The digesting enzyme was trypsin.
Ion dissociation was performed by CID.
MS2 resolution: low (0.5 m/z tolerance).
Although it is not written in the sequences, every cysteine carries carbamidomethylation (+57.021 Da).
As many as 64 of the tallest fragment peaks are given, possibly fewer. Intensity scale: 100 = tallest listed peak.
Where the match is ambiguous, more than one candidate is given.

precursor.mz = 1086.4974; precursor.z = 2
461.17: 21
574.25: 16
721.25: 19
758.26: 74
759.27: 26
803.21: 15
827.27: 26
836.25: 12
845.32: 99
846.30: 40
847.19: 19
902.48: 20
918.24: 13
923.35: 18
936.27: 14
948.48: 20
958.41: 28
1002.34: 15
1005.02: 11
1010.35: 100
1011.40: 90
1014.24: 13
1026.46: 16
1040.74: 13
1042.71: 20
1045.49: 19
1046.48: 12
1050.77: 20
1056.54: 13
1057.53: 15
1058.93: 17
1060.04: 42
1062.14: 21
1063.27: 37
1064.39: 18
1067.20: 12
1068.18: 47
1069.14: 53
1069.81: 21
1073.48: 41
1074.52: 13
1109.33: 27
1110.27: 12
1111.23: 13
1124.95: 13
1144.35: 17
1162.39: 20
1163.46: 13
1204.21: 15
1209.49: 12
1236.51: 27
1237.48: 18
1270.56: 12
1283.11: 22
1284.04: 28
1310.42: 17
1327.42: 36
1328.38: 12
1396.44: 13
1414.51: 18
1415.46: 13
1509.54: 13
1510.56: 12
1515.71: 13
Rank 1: EFGDVDCLYDLSPQDLASK - high, 90%
Elemental formula: C94H142N22O35S
Calculated mass: 2170.9729 Da
Error: +3.4 ppm
Share of listed intensity explained: 34%
Backbone bonds with an ion: 7 of 18
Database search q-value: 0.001
Precursor neutral mass: 2170.980 Da
Stretches of unproven order: E1-F2, G3-D6, C7-L8, P13-K19
Assignments:
mz,ion
758.26,y7
759.27,y7 isotope
845.32,y8
846.30,y8 isotope
918.24,b8-H2O
936.27,b8
948.48,y17^2+
958.41,y9
1073.48,y10
1074.52,y10 isotope
1236.51,y11
1237.48,y11 isotope
1327.42,b11
1328.38,b11 isotope
1396.44,b12-H2O
1414.51,b12
1415.46,b12 isotope
1509.54,y13
1510.56,y13 isotope